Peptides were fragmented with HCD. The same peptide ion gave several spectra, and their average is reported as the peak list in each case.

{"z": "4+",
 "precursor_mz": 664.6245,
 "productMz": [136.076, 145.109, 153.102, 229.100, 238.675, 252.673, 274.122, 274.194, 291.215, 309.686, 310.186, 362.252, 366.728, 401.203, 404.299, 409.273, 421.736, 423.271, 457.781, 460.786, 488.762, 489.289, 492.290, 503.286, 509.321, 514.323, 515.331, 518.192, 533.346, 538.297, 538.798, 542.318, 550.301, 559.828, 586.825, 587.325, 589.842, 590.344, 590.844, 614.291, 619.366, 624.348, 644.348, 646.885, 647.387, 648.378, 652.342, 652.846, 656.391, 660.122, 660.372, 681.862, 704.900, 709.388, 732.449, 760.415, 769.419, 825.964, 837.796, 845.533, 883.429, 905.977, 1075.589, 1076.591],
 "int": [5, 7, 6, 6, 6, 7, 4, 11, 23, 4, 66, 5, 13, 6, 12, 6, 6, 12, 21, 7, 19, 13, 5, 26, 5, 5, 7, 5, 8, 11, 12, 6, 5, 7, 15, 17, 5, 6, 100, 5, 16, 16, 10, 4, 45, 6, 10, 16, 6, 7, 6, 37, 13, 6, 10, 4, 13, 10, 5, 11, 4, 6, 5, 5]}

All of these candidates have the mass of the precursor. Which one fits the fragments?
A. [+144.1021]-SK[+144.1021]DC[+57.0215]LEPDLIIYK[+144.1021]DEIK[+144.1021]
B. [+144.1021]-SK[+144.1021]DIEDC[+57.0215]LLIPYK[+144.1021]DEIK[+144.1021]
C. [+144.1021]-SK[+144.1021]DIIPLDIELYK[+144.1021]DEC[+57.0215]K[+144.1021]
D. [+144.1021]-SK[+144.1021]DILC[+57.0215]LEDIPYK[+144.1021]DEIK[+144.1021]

D, namely [+144.1021]-SK[+144.1021]DILC[+57.0215]LEDIPYK[+144.1021]DEIK[+144.1021]. Counting the matched b and y ions gives 10 for A, 16 for B, 10 for C and 22 for D.

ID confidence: 99%
Peaks accounted for:
136.08	immonium Y
145.11	whole tag
252.67	b2++
274.12	int. LC[+57.0215]
291.22	y1
310.19	b3++
366.73	b4++
404.30	y2
423.27	b5++
460.79	y5++
503.29	b6++
515.33	y3-H2O
518.19	int. C[+57.0215]LED
533.35	y3
538.80	y15++++
542.32	y6++
559.83	b7++
590.84	y7++
619.37	b3
624.35	b8++
647.39	y8++
660.12	p-H2O++++
660.37	p-NH3++++
681.86	b9++
704.90	y9++
732.45	b4
760.42	y10-H2O++
769.42	y10++
825.96	y11++
845.53	b5
905.98	y12++